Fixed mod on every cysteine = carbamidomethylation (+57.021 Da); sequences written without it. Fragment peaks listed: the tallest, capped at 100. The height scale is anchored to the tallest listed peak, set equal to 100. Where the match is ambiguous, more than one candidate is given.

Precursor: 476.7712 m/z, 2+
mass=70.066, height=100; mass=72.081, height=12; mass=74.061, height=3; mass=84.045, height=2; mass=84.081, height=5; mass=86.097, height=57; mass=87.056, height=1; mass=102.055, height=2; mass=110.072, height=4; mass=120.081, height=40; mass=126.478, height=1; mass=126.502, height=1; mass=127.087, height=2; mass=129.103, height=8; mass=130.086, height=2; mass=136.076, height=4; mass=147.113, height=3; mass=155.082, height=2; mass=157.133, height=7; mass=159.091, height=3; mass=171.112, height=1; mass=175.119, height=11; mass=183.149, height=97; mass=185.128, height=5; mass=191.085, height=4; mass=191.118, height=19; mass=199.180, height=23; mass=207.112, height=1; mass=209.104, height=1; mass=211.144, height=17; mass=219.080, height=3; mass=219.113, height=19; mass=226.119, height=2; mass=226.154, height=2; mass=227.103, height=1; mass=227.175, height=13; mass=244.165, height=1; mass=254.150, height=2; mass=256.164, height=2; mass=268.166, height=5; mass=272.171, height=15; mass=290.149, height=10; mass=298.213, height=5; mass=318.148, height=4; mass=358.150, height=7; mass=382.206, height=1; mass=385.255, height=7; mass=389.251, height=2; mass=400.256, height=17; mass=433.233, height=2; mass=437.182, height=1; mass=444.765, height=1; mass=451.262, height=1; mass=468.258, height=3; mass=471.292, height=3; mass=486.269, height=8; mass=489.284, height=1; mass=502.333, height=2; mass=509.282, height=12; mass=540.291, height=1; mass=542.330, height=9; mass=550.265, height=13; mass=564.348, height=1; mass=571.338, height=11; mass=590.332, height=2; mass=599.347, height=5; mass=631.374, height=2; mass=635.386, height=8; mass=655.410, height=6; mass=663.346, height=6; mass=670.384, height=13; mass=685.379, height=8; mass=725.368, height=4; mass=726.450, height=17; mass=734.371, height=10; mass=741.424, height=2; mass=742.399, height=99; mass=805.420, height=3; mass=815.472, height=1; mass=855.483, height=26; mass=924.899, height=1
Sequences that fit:
* PIGNWLPR (99%)
Mods: none | Error: -1.2 ppm | Intensity explained: 56% | Bond coverage: 7 of 7 | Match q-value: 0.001 | Taxon: Sordaria macrospora | Precursor neutral mass: 951.528 Da | Residues whose order the peaks leave open: none
Explained peaks: 175.12 -> y1 +R, 272.17 -> y2 +P, 385.26 -> y3 +L, 571.34 -> y4 +W, 685.38 -> y5 +N, 742.40 -> y6 +G, 855.48 -> y7 +I, 211.14 -> b2 +PI, 268.17 -> b3 +G, 382.21 -> b4 +N, 725.37 -> y6-NH3, 183.15 -> a2, 468.26 -> p-NH3++, 171.11 -> int IG, 358.15 -> int GNW, 70.07 -> imm. P, 86.10 -> imm. L/I, 87.06 -> imm. N, 159.09 -> imm. W

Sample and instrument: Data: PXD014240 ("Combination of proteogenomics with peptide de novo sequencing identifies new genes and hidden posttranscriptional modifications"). Origin (species): Sordaria macrospora. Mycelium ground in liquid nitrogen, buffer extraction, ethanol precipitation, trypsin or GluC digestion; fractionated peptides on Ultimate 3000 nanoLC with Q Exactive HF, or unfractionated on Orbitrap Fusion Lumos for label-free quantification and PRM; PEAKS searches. The digesting enzyme was trypsin.